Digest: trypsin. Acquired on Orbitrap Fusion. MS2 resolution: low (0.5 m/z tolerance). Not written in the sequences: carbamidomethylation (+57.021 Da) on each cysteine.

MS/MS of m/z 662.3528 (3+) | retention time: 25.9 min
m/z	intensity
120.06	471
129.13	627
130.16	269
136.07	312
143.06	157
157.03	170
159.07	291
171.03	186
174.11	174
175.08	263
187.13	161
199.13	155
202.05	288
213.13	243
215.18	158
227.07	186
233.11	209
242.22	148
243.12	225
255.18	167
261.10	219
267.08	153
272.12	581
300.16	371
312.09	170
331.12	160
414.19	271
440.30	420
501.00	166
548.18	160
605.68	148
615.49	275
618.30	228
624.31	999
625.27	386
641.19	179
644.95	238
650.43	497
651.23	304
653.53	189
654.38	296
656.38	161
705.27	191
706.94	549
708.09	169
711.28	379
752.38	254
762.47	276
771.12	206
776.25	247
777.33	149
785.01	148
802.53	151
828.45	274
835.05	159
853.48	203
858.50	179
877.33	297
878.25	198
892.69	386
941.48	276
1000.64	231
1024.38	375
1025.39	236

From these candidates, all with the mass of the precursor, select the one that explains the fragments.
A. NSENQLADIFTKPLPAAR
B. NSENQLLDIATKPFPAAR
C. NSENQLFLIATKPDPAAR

NSENQLADIFTKPLPAAR, choice A.

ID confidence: confident
Matched peaks: 624.31 is y6, 706.94 is y13^2, 650.43 is y12^2, 120.06 is Imm-F, 625.27 is y6 isotope, 892.69 is y16^2, 159.07 is y3^2, 202.05 is b2, 828.45 is y15^2, 414.19 is y4, 175.08 is y1, 752.38 is y7, 1000.64 is y9, 771.12 is y14^2, 853.48 is y8, 174.11 is a2, 157.03 is y1-H2O, 501.00 is y9^2, 656.38 is parent-H2O^3, 331.12 is b3, 835.05 is b15^2